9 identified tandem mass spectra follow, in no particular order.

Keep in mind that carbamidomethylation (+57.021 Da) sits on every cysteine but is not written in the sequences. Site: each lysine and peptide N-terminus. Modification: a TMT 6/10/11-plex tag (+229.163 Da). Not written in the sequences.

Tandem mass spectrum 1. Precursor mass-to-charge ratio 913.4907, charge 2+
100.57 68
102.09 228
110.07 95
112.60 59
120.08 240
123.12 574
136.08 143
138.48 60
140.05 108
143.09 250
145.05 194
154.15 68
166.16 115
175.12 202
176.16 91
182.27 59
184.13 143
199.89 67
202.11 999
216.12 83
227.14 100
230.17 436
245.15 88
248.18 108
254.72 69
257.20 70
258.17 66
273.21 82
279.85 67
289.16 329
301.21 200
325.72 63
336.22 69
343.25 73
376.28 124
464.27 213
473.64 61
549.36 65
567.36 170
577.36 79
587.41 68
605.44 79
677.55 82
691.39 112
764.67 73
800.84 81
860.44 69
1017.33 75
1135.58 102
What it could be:
1) AYINPFVQFIDGGR [fairly confident]
Error: -3.1 ppm
Matched intensity: 31%
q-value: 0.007
Peak annotations:
100.57 68 unassigned
102.09 228 unassigned
110.07 95 unassigned
112.60 59 unassigned
120.08 240 imm. F
123.12 574 unassigned
136.08 143 imm. Y
138.48 60 unassigned
140.05 108 unassigned
143.09 250 unassigned
145.05 194 unassigned
154.15 68 unassigned
166.16 115 unassigned
175.12 202 y1
176.16 91 unassigned
182.27 59 unassigned
184.13 143 unassigned
199.89 67 unassigned
202.11 999 unassigned
216.12 83 unassigned
227.14 100 unassigned
230.17 436 whole tag
245.15 88 unassigned
248.18 108 unassigned
254.72 69 unassigned
257.20 70 unassigned
258.17 66 unassigned
273.21 82 a1
279.85 67 unassigned
289.16 329 y3
301.21 200 b1
325.72 63 unassigned
336.22 69 unassigned
343.25 73 unassigned
376.28 124 unassigned
464.27 213 b2
473.64 61 unassigned
549.36 65 a3
567.36 170 unassigned
577.36 79 b3
587.41 68 unassigned
605.44 79 unassigned
677.55 82 unassigned
691.39 112 b4
764.67 73 unassigned
800.84 81 unassigned
860.44 69 unassigned
1017.33 75 unassigned
1135.58 102 y10

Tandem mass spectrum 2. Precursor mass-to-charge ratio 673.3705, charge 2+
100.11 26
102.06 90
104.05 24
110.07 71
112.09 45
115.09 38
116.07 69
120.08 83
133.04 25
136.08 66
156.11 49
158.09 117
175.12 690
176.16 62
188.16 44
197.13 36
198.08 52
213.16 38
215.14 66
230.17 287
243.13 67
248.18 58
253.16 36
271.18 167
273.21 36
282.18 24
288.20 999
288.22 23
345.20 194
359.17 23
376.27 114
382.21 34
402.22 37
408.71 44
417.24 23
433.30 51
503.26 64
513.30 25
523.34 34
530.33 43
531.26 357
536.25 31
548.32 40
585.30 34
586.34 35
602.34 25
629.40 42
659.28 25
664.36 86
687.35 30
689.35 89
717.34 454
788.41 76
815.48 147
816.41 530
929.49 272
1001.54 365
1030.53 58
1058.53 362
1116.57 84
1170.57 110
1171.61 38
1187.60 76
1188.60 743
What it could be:
1) DGEWVLEIR [confident]
Error: +1.8 ppm
Matched intensity: 71%
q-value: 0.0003
Peak annotations:
100.11 26 unassigned
102.06 90 imm. E
104.05 24 unassigned
110.07 71 unassigned
112.09 45 imm. R-NH3
115.09 38 unassigned
116.07 69 unassigned
120.08 83 unassigned
133.04 25 unassigned
136.08 66 unassigned
156.11 49 unassigned
158.09 117 y1-NH3
175.12 690 y1
176.16 62 unassigned
188.16 44 unassigned
197.13 36 unassigned
198.08 52 unassigned
213.16 38 internal-VL
215.14 66 internal-LE-CO
230.17 287 whole tag
243.13 67 internal-LE
248.18 58 unassigned
253.16 36 unassigned
271.18 167 y2-NH3
273.21 36 unassigned
282.18 24 unassigned
288.20 999 y2
288.22 23 unassigned
345.20 194 b1
359.17 23 unassigned
376.27 114 unassigned
382.21 34 unassigned
402.22 37 b2
408.71 44 unassigned
417.24 23 y3
433.30 51 unassigned
503.26 64 a3
513.30 25 y4-NH3
523.34 34 unassigned
530.33 43 y4
531.26 357 b3
536.25 31 unassigned
548.32 40 unassigned
585.30 34 unassigned
586.34 35 unassigned
602.34 25 unassigned
629.40 42 y5
659.28 25 unassigned
664.36 86 p-H2O 2+
687.35 30 unassigned
689.35 89 a4
717.34 454 b4
788.41 76 a5
815.48 147 y6
816.41 530 b5
929.49 272 b6
1001.54 365 y8
1030.53 58 a7
1058.53 362 b7
1116.57 84 unassigned
1170.57 110 unassigned
1171.61 38 unassigned
1187.60 76 unassigned
1188.60 743 unassigned

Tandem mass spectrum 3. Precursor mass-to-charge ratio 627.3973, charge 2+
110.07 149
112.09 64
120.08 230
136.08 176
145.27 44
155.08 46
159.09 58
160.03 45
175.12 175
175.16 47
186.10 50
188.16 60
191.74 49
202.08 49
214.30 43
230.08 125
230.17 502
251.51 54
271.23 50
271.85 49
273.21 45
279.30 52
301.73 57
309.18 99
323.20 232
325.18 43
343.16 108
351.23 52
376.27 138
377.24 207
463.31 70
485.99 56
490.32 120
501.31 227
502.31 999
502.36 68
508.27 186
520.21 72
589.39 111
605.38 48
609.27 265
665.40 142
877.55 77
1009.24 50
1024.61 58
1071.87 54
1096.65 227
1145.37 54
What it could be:
1) FLVTTSK [fairly confident]
Error: +0.3 ppm
Matched intensity: 27%
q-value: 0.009
Peak annotations:
110.07 149 unassigned
112.09 64 unassigned
120.08 230 imm. F
136.08 176 unassigned
145.27 44 unassigned
155.08 46 unassigned
159.09 58 unassigned
160.03 45 unassigned
175.12 175 unassigned
175.16 47 unassigned
186.10 50 unassigned
188.16 60 unassigned
191.74 49 unassigned
202.08 49 unassigned
214.30 43 unassigned
230.08 125 unassigned
230.17 502 whole tag
251.51 54 unassigned
271.23 50 unassigned
271.85 49 unassigned
273.21 45 unassigned
279.30 52 unassigned
301.73 57 unassigned
309.18 99 unassigned
323.20 232 unassigned
325.18 43 unassigned
343.16 108 unassigned
351.23 52 unassigned
376.27 138 y1
377.24 207 b1
463.31 70 y2
485.99 56 unassigned
490.32 120 b2
501.31 227 unassigned
502.31 999 unassigned
502.36 68 unassigned
508.27 186 unassigned
520.21 72 unassigned
589.39 111 b3
605.38 48 unassigned
609.27 265 unassigned
665.40 142 y4
877.55 77 y6
1009.24 50 unassigned
1024.61 58 unassigned
1071.87 54 unassigned
1096.65 227 unassigned
1145.37 54 unassigned

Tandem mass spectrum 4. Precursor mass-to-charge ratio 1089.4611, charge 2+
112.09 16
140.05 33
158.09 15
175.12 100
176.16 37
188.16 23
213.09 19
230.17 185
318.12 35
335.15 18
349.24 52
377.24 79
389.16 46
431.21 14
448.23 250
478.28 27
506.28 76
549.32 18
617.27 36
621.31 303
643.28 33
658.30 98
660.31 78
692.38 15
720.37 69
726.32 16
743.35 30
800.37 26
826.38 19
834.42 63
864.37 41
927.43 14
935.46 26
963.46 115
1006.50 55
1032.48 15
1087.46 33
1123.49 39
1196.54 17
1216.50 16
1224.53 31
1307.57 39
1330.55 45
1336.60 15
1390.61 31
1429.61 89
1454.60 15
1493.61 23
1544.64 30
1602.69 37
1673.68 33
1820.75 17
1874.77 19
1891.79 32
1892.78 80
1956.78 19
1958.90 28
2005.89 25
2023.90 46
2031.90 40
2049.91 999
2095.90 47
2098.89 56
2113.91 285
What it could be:
1) FEDVNECTM(ox)M(ox)PDLCR [confident]
Error: -1.1 ppm
Matched intensity: 41%
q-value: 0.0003
Peak annotations:
112.09 16 imm. R-NH3
140.05 33 unassigned
158.09 15 y1-NH3
175.12 100 y1
176.16 37 unassigned
188.16 23 unassigned
213.09 19 unassigned
230.17 185 whole tag
318.12 35 y2-NH3
335.15 18 y2
349.24 52 a1
377.24 79 b1
389.16 46 unassigned
431.21 14 y3-NH3
448.23 250 y3
478.28 27 a2
506.28 76 b2
549.32 18 unassigned
617.27 36 unassigned
621.31 303 b3
643.28 33 y5-NH3
658.30 98 unassigned
660.31 78 y5
692.38 15 a4
720.37 69 b4
726.32 16 unassigned
743.35 30 y6-CH4SO
800.37 26 unassigned
826.38 19 unassigned
834.42 63 b5
864.37 41 unassigned
927.43 14 unassigned
935.46 26 a6
963.46 115 b6
1006.50 55 unassigned
1032.48 15 unassigned
1087.46 33 unassigned
1123.49 39 b7
1196.54 17 a8
1216.50 16 unassigned
1224.53 31 b8
1307.57 39 b9-CH4SO
1330.55 45 unassigned
1336.60 15 unassigned
1390.61 31 unassigned
1429.61 89 unassigned
1454.60 15 b10-CH4SO
1493.61 23 y12-CH4SO
1544.64 30 unassigned
1602.69 37 unassigned
1673.68 33 unassigned
1820.75 17 unassigned
1874.77 19 unassigned
1891.79 32 unassigned
1892.78 80 unassigned
1956.78 19 unassigned
1958.90 28 unassigned
2005.89 25 unassigned
2023.90 46 unassigned
2031.90 40 unassigned
2049.91 999 unassigned
2095.90 47 unassigned
2098.89 56 unassigned
2113.91 285 unassigned

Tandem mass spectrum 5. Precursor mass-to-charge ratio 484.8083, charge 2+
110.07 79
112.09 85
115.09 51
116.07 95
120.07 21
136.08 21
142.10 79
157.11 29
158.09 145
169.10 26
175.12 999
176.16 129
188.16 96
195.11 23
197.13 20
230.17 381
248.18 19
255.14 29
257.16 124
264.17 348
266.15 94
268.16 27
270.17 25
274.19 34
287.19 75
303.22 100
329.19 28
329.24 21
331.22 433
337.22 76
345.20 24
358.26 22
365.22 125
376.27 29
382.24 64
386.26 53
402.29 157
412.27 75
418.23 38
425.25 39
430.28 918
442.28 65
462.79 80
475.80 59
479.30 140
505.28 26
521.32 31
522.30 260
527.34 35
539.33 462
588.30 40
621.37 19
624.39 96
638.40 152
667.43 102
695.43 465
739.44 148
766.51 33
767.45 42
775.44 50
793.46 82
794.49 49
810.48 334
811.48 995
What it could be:
1) TVPPAVR [confident]
Error: +0.3 ppm
Matched intensity: 62%
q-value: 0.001
Peak annotations:
110.07 79 unassigned
112.09 85 imm. R-NH3
115.09 51 unassigned
116.07 95 unassigned
120.07 21 unassigned
136.08 21 unassigned
142.10 79 unassigned
157.11 29 y1-H2O
158.09 145 y1-NH3
169.10 26 internal-PA
175.12 999 y1
176.16 129 unassigned
188.16 96 unassigned
195.11 23 internal-PP
197.13 20 internal-VP
230.17 381 whole tag
248.18 19 unassigned
255.14 29 unassigned
257.16 124 y2-NH3
264.17 348 unassigned
266.15 94 internal-PPA
268.16 27 internal-PAV
270.17 25 y5 2+
274.19 34 y2
287.19 75 unassigned
303.22 100 a1
329.19 28 unassigned
329.24 21 unassigned
331.22 433 b1
337.22 76 unassigned
345.20 24 unassigned
358.26 22 unassigned
365.22 125 internal-VPPA
376.27 29 unassigned
382.24 64 unassigned
386.26 53 unassigned
402.29 157 a2
412.27 75 b2-H2O
418.23 38 unassigned
425.25 39 y4-NH3
430.28 918 b2
442.28 65 y4
462.79 80 unassigned
475.80 59 p-H2O 2+
479.30 140 unassigned
505.28 26 unassigned
521.32 31 unassigned
522.30 260 y5-NH3
527.34 35 b3
539.33 462 y5
588.30 40 unassigned
621.37 19 y6-NH3
624.39 96 b4
638.40 152 y6
667.43 102 a5
695.43 465 b5
739.44 148 unassigned
766.51 33 unassigned
767.45 42 unassigned
775.44 50 unassigned
793.46 82 unassigned
794.49 49 b6
810.48 334 unassigned
811.48 995 unassigned

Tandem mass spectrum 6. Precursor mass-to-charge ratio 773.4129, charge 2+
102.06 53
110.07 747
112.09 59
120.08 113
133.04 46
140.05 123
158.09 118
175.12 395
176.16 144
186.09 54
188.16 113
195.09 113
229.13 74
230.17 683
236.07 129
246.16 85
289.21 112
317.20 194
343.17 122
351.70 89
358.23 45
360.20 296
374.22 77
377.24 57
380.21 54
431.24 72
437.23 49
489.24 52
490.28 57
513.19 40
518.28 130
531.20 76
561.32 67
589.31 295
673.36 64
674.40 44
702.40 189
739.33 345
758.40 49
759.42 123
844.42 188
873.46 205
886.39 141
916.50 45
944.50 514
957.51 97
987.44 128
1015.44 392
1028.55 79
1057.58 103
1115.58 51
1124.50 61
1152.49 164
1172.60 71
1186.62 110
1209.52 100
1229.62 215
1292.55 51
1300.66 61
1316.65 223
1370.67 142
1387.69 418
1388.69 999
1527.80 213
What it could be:
1) SGGSALGNALENAR [confident]
Error: +0.2 ppm
Matched intensity: 49%
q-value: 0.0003
Peak annotations:
102.06 53 imm. E
110.07 747 unassigned
112.09 59 imm. R-NH3
120.08 113 unassigned
133.04 46 unassigned
140.05 123 unassigned
158.09 118 y1-NH3
175.12 395 y1
176.16 144 unassigned
186.09 54 unassigned
188.16 113 unassigned
195.09 113 unassigned
229.13 74 y2-NH3
230.17 683 whole tag
236.07 129 unassigned
246.16 85 y2
289.21 112 a1
317.20 194 b1
343.17 122 y3-NH3
351.70 89 unassigned
358.23 45 unassigned
360.20 296 y3
374.22 77 b2
377.24 57 unassigned
380.21 54 unassigned
431.24 72 b3
437.23 49 unassigned
489.24 52 y4
490.28 57 a4
513.19 40 unassigned
518.28 130 b4
531.20 76 unassigned
561.32 67 a5
589.31 295 b5
673.36 64 y6
674.40 44 a6
702.40 189 b6
739.33 345 unassigned
758.40 49 unassigned
759.42 123 b7
844.42 188 y8
873.46 205 b8
886.39 141 unassigned
916.50 45 a9
944.50 514 b9
957.51 97 y9
987.44 128 unassigned
1015.44 392 unassigned
1028.55 79 y10
1057.58 103 b10
1115.58 51 y11
1124.50 61 unassigned
1152.49 164 unassigned
1172.60 71 y12
1186.62 110 b11
1209.52 100 unassigned
1229.62 215 y13
1292.55 51 unassigned
1300.66 61 b12
1316.65 223 unassigned
1370.67 142 unassigned
1387.69 418 unassigned
1388.69 999 unassigned
1527.80 213 unassigned

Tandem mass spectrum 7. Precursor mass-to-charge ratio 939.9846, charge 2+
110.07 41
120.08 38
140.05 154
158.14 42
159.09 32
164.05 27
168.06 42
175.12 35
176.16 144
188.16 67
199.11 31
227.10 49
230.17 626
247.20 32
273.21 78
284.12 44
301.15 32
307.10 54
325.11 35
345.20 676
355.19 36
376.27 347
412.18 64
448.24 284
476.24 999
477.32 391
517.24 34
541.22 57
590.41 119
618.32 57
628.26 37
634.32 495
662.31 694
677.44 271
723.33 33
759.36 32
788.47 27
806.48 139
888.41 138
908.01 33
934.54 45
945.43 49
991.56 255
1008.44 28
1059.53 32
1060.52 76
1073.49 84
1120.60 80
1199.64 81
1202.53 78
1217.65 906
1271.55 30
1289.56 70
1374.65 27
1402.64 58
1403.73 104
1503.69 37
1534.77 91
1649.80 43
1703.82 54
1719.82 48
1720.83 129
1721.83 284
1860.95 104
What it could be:
1) DMWPEGQESITK [confident]
Error: -2.8 ppm
Matched intensity: 81%
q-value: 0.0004
Peak annotations:
110.07 41 unassigned
120.08 38 unassigned
140.05 154 unassigned
158.14 42 unassigned
159.09 32 imm. W
164.05 27 unassigned
168.06 42 unassigned
175.12 35 unassigned
176.16 144 unassigned
188.16 67 unassigned
199.11 31 internal-PE-CO
227.10 49 internal-PE
230.17 626 whole tag
247.20 32 unassigned
273.21 78 unassigned
284.12 44 internal-PEG
301.15 32 unassigned
307.10 54 unassigned
325.11 35 unassigned
345.20 676 b1
355.19 36 unassigned
376.27 347 y1
412.18 64 internal-PEGQ
448.24 284 a2
476.24 999 b2
477.32 391 y2
517.24 34 unassigned
541.22 57 internal-PEGQE
590.41 119 y3
618.32 57 unassigned
628.26 37 internal-PEGQES
634.32 495 a3
662.31 694 b3
677.44 271 y4
723.33 33 unassigned
759.36 32 b4
788.47 27 y5-H2O
806.48 139 y5
888.41 138 b5
908.01 33 unassigned
934.54 45 y6
945.43 49 b6
991.56 255 y7
1008.44 28 unassigned
1059.53 32 unassigned
1060.52 76 unassigned
1073.49 84 b7
1120.60 80 y8
1199.64 81 y9-H2O
1202.53 78 b8
1217.65 906 y9
1271.55 30 b9-H2O
1289.56 70 b9
1374.65 27 a10
1402.64 58 b10
1403.73 104 y10
1503.69 37 b11
1534.77 91 y11
1649.80 43 unassigned
1703.82 54 unassigned
1719.82 48 unassigned
1720.83 129 unassigned
1721.83 284 unassigned
1860.95 104 unassigned

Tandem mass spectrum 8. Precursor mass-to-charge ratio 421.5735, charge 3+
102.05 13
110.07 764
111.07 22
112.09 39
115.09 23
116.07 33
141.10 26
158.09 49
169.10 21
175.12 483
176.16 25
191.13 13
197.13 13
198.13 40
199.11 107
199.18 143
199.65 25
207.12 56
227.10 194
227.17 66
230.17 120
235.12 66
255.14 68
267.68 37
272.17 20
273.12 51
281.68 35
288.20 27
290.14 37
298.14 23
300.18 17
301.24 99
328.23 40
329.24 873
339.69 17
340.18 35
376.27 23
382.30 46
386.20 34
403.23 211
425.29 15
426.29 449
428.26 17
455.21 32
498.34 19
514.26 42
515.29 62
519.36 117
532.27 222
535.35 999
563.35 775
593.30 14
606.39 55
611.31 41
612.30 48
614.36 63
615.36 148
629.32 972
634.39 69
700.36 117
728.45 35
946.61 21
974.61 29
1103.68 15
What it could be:
1) VPHAPEIDR [confident]
Error: +0.4 ppm
Matched intensity: 85%
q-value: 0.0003
Peak annotations:
102.05 13 imm. E
110.07 764 imm. H
111.07 22 unassigned
112.09 39 imm. R-NH3
115.09 23 unassigned
116.07 33 unassigned
141.10 26 internal-AP-CO
158.09 49 y1-NH3
169.10 21 internal-AP
175.12 483 y1
176.16 25 unassigned
191.13 13 unassigned
197.13 13 unassigned
198.13 40 unassigned
199.11 107 internal-PE-CO
199.18 143 unassigned
199.65 25 unassigned
207.12 56 internal-PH-CO
227.10 194 internal-PE
227.17 66 unassigned
230.17 120 whole tag
235.12 66 internal-PH
255.14 68 unassigned
267.68 37 unassigned
272.17 20 unassigned
273.12 51 y2-NH3
281.68 35 unassigned
288.20 27 unassigned
290.14 37 y2
298.14 23 internal-APE
300.18 17 unassigned
301.24 99 a1
328.23 40 unassigned
329.24 873 b1
339.69 17 unassigned
340.18 35 internal-PEI
376.27 23 unassigned
382.30 46 unassigned
386.20 34 y3-NH3
403.23 211 y3
425.29 15 unassigned
426.29 449 b2
428.26 17 unassigned
455.21 32 internal-PEID
498.34 19 unassigned
514.26 42 y4-H2O
515.29 62 unassigned
519.36 117 unassigned
532.27 222 y4
535.35 999 a3
563.35 775 b3
593.30 14 unassigned
606.39 55 a4
611.31 41 y5-H2O
612.30 48 y5-NH3
614.36 63 unassigned
615.36 148 unassigned
629.32 972 y5
634.39 69 b4
700.36 117 y6
728.45 35 unassigned
946.61 21 unassigned
974.61 29 unassigned
1103.68 15 unassigned

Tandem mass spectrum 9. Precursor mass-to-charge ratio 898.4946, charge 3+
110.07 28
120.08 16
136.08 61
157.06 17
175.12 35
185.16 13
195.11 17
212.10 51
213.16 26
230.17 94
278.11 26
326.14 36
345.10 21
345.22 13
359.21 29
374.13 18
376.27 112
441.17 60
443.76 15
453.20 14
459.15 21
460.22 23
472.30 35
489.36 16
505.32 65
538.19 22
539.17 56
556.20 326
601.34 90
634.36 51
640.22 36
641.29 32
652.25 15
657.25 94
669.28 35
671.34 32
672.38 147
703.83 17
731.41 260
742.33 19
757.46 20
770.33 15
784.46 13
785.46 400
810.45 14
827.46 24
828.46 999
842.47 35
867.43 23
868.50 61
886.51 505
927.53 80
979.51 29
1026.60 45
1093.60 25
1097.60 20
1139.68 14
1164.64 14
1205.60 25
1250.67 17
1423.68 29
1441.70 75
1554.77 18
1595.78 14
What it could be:
1) ELEAITPNNDDIIVVPPEEK [confident]
Error: +1.6 ppm
Matched intensity: 82%
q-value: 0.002
Peak annotations:
110.07 28 unassigned
120.08 16 unassigned
136.08 61 unassigned
157.06 17 unassigned
175.12 35 unassigned
185.16 13 internal-IV-CO
195.11 17 internal-PP
212.10 51 internal-PN
213.16 26 internal-IV
230.17 94 whole tag
278.11 26 unassigned
326.14 36 internal-PNN
345.10 21 internal-NDD
345.22 13 unassigned
359.21 29 b1
374.13 18 unassigned
376.27 112 y1
441.17 60 internal-PNND
443.76 15 unassigned
453.20 14 internal-PPEE
459.15 21 internal-NNDD
460.22 23 unassigned
472.30 35 b2
489.36 16 unassigned
505.32 65 y2
538.19 22 unassigned
539.17 56 unassigned
556.20 326 internal-PNNDD
601.34 90 b3
634.36 51 y3
640.22 36 unassigned
641.29 32 unassigned
652.25 15 unassigned
657.25 94 unassigned
669.28 35 internal-PNNDDI
671.34 32 unassigned
672.38 147 b4
703.83 17 unassigned
731.41 260 y4
742.33 19 unassigned
757.46 20 a5
770.33 15 unassigned
784.46 13 unassigned
785.46 400 b5
810.45 14 y5-H2O
827.46 24 unassigned
828.46 999 y5
842.47 35 unassigned
867.43 23 unassigned
868.50 61 b6-H2O
886.51 505 b6
927.53 80 y6
979.51 29 unassigned
1026.60 45 y7
1093.60 25 unassigned
1097.60 20 b8
1139.68 14 y8
1164.64 14 unassigned
1205.60 25 unassigned
1250.67 17 unassigned
1423.68 29 b11-H2O
1441.70 75 b11
1554.77 18 b12
1595.78 14 unassigned

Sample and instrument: The origin of the sample is Nematostella vectensis. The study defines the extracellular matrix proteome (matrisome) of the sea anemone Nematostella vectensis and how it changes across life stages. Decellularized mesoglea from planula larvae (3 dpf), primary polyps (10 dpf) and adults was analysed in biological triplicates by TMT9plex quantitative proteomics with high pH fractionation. The proteins underwent trypsin digestion. Recorded on Q Exactive.